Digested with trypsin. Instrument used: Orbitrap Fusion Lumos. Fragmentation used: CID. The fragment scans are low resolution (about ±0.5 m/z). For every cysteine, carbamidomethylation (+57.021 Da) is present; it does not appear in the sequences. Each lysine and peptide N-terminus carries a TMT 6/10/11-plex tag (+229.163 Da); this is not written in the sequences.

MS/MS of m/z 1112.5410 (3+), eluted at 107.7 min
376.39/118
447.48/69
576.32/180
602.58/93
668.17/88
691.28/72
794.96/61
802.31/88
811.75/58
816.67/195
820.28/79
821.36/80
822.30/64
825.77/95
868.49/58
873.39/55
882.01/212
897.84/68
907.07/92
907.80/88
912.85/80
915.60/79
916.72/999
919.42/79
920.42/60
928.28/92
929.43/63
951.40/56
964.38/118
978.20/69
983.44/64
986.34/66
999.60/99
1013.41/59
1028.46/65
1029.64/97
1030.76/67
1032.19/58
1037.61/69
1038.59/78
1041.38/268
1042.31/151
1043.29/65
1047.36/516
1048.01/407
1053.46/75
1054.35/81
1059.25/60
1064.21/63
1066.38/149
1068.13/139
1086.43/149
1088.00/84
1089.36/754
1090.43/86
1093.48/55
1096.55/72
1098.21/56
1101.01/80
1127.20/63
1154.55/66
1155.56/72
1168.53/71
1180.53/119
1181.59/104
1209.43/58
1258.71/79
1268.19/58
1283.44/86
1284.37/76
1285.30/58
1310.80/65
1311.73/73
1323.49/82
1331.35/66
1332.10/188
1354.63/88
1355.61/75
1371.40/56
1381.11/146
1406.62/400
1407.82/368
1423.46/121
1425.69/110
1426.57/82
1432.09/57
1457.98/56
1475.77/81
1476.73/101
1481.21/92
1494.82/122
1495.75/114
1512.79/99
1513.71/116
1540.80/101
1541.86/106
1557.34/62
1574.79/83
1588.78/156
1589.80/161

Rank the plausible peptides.
YSTSPYLLEAASHLS[+79.9663]PENFVEDEAK 99%

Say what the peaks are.
376.39 y1+ +K | 576.32 y3+ +EA | 691.28 y4+ +D | 820.28 y5+ +E | 919.42 y6+ +V | 1066.38 y7+ +F | 1180.53 y8+ +N | 1406.62 y10+ +PE | 912.85 y13++ +HLS[+79.9663] | 668.17 b4+ | 928.28 b6+ +PY | 1041.38 b7+ +L | 1154.55 b8+ +L | 1283.44 b9+ +E | 1354.63 b10+ +A | 1425.69 b11+ +A | 1512.79 b12+ +S | 825.77 b13++ +H | 882.01 b14++ +L | 1258.71 b20++ | 1323.49 b21++ +E | 1381.11 b22++ +D | 802.31 y5-H2O+ | 1475.77 y11-H3PO4+ | 1588.78 y12-H3PO4+ | 794.96 y12-H3PO4++ | 907.07 y14-H3PO4++ | 978.20 y16-H3PO4++ | 1155.56 y19-H3PO4++ | 1423.46 y24-H3PO4++ | 916.72 b15-H3PO4++ | 1029.64 b17-H3PO4++ | 1086.43 b18-H3PO4++ | 920.42 y6+ isotope | 929.43 b6+ isotope | 1042.31 b7+ isotope | 1181.59 y8+ isotope | 1284.37 b9+ isotope | 1355.61 b10+ isotope | 1426.57 b11+ isotope | 1513.71 b12+ isotope | 1589.80 y12-H3PO4+ isotope